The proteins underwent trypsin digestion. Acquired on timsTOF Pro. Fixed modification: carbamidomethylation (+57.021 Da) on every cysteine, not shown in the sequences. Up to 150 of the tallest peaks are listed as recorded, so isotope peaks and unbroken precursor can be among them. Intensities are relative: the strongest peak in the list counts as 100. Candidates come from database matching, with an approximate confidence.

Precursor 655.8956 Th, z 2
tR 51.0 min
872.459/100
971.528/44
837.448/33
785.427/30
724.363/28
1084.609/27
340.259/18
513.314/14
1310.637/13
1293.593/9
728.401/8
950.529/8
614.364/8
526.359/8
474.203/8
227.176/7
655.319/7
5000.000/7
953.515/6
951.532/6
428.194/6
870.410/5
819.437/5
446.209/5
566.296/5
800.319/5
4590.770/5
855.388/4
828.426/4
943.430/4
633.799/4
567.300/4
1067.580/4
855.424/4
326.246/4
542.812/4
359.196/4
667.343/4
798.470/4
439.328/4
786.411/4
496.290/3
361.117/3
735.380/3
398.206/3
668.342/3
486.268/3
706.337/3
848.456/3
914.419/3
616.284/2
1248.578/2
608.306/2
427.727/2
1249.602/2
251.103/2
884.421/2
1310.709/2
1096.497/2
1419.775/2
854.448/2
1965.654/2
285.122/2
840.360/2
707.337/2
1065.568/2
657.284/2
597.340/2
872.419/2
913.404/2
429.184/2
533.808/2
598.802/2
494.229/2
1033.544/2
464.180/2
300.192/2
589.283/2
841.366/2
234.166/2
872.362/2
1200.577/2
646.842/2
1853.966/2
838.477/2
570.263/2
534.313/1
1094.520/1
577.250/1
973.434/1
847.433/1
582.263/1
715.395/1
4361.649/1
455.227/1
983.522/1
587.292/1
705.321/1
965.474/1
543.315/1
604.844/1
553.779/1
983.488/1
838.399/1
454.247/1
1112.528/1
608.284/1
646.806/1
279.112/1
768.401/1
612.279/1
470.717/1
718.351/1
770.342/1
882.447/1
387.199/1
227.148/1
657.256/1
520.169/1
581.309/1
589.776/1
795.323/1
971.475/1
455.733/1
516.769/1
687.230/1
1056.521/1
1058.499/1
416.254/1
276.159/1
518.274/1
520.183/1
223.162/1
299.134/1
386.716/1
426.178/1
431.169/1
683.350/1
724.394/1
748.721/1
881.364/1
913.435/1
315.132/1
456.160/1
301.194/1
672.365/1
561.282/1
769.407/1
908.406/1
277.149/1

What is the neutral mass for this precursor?
1309.777 Da, i.e. (m/z − 1.00728) × 2.

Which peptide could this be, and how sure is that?
LILVSGNTPQIR (confidence 0.99)

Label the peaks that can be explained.
ion	m/z
y4	513.314
y5	614.364
y6	728.401
y7	785.427
y8	872.459
y9	971.528
y9++	486.268
y10	1084.609
y10++	542.812
b2	227.176
b3	340.259
b4	439.328
b5	526.359
b8	798.470
y4-NH3	496.290
y5-NH3	597.340
y7-NH3	768.401
y8-H2O	854.448
y8-NH3	855.424
y8-H2O++	427.727
y9-H2O	953.515
y10-NH3	1067.580
y10-H2O++	533.808
internal LVS	300.192
internal ILV	326.246
y10-H2O++ isotope	534.313
y10++ isotope	543.315
y7-NH3 isotope	769.407
Likely interfering peptide: DYGQLQITMDK (2+), giving b4 464.180, y4 494.229, b6 705.321, y7 848.456